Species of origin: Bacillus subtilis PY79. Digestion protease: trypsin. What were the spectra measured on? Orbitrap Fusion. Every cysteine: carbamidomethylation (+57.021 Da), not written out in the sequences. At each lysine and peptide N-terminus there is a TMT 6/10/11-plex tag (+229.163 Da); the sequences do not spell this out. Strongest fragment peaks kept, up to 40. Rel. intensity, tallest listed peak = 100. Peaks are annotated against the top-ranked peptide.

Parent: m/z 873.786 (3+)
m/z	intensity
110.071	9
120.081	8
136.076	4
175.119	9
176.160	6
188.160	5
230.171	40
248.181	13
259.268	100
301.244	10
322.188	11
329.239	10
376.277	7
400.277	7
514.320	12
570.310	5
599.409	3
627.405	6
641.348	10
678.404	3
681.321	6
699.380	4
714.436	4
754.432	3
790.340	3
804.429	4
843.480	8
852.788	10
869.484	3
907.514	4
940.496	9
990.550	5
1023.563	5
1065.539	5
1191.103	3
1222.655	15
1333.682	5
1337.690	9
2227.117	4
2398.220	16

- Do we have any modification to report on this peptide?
  Yes, it has oxidation on M12.

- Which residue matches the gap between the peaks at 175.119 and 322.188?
  Subtraction gives 147.069, which matches the residue mass of phenylalanine (F) (147.068).

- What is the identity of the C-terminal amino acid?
  Arginine, R.

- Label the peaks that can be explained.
  175.119 y1, 322.188 y2, 681.321 y5, 329.239 b1, 400.277 b2, 514.320 b3, 627.405 b4, 714.436 b5, 843.480 b6, 990.550 b7, 1333.682 b10, 1337.690 y9-CH4SO, 2227.117 y17-CH4SO, 301.244 a1, 599.409 a4, 120.081 F immonium, 230.171 tag ion

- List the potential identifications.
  {"VANISEFLDDKM(+15.99)TTEEFR": "confident, 99%"}

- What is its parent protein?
  Lipoate-protein ligase LplJ (lplJ, O07608), residues 182 to 199.

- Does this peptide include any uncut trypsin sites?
  Missed sites: 1, after K11.

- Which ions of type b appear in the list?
  b1, b2, b3, b4, b5, b6, b7 and b10.

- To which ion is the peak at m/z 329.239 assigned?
  The ion b1 gives the peak at m/z 329.239; it corresponds to the first residue (V), charge 1+.